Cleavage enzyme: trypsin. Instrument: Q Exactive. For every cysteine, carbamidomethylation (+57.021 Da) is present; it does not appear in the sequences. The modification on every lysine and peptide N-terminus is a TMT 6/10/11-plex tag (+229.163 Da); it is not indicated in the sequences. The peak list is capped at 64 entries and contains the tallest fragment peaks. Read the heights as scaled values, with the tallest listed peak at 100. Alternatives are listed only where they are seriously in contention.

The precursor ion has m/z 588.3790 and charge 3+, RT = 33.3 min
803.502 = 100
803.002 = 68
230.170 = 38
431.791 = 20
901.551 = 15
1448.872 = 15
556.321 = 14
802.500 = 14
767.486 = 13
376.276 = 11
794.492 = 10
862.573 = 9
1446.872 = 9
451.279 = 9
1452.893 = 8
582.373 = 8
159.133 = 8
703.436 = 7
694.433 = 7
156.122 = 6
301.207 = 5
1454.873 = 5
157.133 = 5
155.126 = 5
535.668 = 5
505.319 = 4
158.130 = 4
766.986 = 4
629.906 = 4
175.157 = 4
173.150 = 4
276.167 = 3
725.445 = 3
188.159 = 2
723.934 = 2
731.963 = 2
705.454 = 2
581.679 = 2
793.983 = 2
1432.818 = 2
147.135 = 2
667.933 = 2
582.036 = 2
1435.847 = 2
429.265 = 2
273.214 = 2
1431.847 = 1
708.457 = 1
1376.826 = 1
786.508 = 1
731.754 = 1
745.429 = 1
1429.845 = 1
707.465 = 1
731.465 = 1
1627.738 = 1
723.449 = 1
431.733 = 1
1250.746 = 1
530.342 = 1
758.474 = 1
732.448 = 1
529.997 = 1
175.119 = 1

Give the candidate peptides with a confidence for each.
AQKDKEK
Assignment confidence: confident
Also possible: n/a

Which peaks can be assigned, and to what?
230.170 intact tag
431.791 y3^2
901.551 b4
376.276 y1
862.573 y3
451.279 b4^2
582.373 precursor-H2O^3
694.433 b6^2
301.207 b1
505.319 y2
629.906 b5^2
731.963 y6^2
667.933 y5^2
429.265 b2
273.214 a1
723.449 y6-NH3^2

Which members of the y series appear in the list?
y1, y2, y3, y5 and y6.

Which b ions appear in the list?
b1, b2, b4, b5 and b6.

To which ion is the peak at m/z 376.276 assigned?
The peak at m/z 376.276 is the ion y1, which here means the last residue (K), charge 1+.

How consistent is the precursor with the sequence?
That is an error of +1.6 ppm, since the calculated m/z is 588.3781.